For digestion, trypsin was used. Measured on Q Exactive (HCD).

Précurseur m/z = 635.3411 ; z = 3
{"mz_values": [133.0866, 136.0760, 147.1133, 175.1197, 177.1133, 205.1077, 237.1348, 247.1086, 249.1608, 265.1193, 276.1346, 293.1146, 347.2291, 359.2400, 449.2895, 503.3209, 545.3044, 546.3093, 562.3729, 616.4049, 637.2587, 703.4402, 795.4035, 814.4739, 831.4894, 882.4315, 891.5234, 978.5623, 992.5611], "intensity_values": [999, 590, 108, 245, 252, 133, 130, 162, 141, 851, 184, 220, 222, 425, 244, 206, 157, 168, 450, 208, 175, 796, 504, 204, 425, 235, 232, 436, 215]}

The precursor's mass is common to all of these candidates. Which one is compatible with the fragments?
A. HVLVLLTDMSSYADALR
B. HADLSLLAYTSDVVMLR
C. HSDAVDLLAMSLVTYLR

A, namely HVLVLLTDMSSYADALR. Count the b and y ions that match: 9 for A, 1 for B and 1 for C.

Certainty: 99%
Labelled peaks: imm Y at 136.0760 | y1 at 175.1197 | b2 at 237.1348 | y3 at 359.2400 | b4 at 449.2895 | y5 at 545.3044 | b5 at 562.3729 | y7 at 795.4035 | y8 at 882.4315 | b8 at 891.5234